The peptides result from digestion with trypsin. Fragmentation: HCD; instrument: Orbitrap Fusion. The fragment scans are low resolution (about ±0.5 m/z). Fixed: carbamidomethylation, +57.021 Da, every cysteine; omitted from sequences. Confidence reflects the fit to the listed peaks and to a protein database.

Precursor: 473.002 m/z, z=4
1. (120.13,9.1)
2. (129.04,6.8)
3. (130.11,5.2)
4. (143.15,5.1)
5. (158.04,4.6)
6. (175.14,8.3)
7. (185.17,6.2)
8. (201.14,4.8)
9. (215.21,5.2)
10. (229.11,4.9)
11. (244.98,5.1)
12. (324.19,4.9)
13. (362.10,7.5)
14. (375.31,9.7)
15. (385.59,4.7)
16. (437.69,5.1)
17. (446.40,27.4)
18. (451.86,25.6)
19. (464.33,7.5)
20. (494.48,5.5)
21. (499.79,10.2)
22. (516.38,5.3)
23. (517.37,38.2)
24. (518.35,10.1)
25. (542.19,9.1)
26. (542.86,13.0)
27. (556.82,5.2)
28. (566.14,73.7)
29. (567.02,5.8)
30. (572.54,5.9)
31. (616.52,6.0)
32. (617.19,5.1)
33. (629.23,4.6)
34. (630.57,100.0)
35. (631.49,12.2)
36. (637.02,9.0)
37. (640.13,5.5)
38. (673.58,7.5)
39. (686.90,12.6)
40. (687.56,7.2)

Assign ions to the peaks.
175.14 = y1; 375.31 = y3; 446.40 = y4; 517.37 = y5; 494.48 = y9^2; 451.86 = b7^2; 566.14 = b9^2; 686.90 = b11^2; 630.57 = b10^2 or y6; 120.13 = immonium F; 518.35 = y5 isotope

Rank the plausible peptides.
RRFSEPELDELAASIR - near certain

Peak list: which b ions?
b7, b9 and b11.

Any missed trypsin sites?
2 skipped, after R1 and R2.

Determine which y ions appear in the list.
y1, y3, y4, y5 and y9.